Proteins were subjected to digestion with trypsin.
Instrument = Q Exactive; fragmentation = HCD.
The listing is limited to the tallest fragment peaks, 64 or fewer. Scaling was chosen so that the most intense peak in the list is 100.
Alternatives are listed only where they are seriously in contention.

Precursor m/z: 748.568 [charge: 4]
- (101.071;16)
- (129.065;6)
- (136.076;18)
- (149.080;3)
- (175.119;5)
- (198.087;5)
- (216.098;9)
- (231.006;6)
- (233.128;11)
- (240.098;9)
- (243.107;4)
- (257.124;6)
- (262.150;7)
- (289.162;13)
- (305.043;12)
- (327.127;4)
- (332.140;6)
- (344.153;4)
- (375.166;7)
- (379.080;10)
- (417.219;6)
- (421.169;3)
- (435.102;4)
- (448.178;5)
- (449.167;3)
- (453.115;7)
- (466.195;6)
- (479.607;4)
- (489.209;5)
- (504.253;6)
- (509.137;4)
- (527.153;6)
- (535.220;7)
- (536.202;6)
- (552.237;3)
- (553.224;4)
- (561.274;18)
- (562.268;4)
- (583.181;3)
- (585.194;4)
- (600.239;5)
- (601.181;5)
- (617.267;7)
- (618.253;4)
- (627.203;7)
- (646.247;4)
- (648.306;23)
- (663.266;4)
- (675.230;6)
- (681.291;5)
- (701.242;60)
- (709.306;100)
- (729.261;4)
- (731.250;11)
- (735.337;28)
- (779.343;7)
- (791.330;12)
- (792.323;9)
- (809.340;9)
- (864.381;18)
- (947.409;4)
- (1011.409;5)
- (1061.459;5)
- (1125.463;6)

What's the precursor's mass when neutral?
2990.243 Da, found by subtracting 1.00728 from the m/z and multiplying the difference by 4.

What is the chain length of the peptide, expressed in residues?
It contains 27 residues.

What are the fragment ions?
m/z 175.12: y1+
m/z 289.16: y3+
m/z 417.22: y4+
m/z 504.25: y5+
m/z 561.27: y6+
m/z 648.31: y7+
m/z 735.34: y8+
m/z 864.38: y9+
m/z 1011.41: y10+
m/z 1125.46: y11+
m/z 216.10: b2+
m/z 466.20: b4+
m/z 553.22: b5+
m/z 681.29: b6+
m/z 809.34: b7+
m/z 1061.46: y11-CH4SO+
m/z 618.25: y12-H2O++
m/z 198.09: b2-H2O+
m/z 448.18: b4-H2O+
m/z 449.17: b4-NH3+
m/z 535.22: b5-H2O+
m/z 536.20: b5-NH3+
m/z 663.27: b6-H2O+
m/z 791.33: b7-H2O+
m/z 792.32: b7-NH3+
m/z 101.07: a1+
m/z 243.11: int NQ
m/z 257.12: int QQ
m/z 375.17: int PYN
m/z 489.21: int PYNN
m/z 617.27: int PYNNQ
m/z 136.08: imm. Y

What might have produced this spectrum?
QSSYSQQPYNNQGQQQNM[Oxidation]ESSGSQGGR
Chance of being right: 99%

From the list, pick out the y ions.
y1, y3, y4, y5, y6, y7, y8, y9, y10 and y11.